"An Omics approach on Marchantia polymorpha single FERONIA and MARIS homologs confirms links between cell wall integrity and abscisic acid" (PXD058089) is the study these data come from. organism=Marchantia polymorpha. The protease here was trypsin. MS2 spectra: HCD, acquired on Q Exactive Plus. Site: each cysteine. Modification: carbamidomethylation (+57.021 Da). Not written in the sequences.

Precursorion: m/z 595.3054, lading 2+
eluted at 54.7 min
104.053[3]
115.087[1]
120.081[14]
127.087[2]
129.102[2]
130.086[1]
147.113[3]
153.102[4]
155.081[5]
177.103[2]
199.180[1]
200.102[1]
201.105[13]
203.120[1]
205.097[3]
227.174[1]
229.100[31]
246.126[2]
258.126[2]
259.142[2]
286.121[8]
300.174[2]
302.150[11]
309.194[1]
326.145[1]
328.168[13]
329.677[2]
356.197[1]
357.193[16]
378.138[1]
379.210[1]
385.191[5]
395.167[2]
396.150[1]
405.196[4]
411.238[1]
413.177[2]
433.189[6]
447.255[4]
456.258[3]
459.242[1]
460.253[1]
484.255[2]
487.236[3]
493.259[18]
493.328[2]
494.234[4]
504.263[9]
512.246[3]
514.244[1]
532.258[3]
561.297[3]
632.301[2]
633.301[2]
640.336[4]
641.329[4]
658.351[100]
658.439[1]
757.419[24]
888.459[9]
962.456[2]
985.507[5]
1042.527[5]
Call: FGPMVPNGGSVK (0.99)
Monoisotopic mass: 1188.5961 Da
Error: +0.1 ppm
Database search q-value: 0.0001
Organism: Marchantia polymorpha
Neutral mass: 1188.596 Da
Residues whose order the peaks leave open: G8-V11
Annotated peaks: y7 = 658.351 | internal-PM = 229.100 | y8 = 757.419 | y10²⁺ = 493.259 | immonium F = 120.081 | internal-PM-CO = 201.105 | internal-PMV = 328.168 | b3 = 302.150 | y9 = 888.459 | a5 = 504.263 | internal-GPM = 286.121 | b4 = 433.189 | y10 = 985.507 | internal-GP = 155.081 | y11 = 1042.527 | internal-GPMV = 385.191 | a4 = 405.196 | y5 = 447.255 | y7-H2O = 640.336 | y7-NH3 = 641.329 | b5 = 532.258 | immonium M = 104.053 | b2 = 205.097 | y6 = 561.297 | internal-PNGGSV = 512.246 | y1 = 147.113 | y1-H2O = 129.102 | y7²⁺ = 329.677 | a2 = 177.103 | internal-GP-CO = 127.087 | internal-PNGGS = 413.177 | y10-H2O²⁺ = 484.255 | internal-PNGG = 326.145 | y1-NH3 = 130.086 | b5-H2O = 514.244 | y8²⁺ = 379.210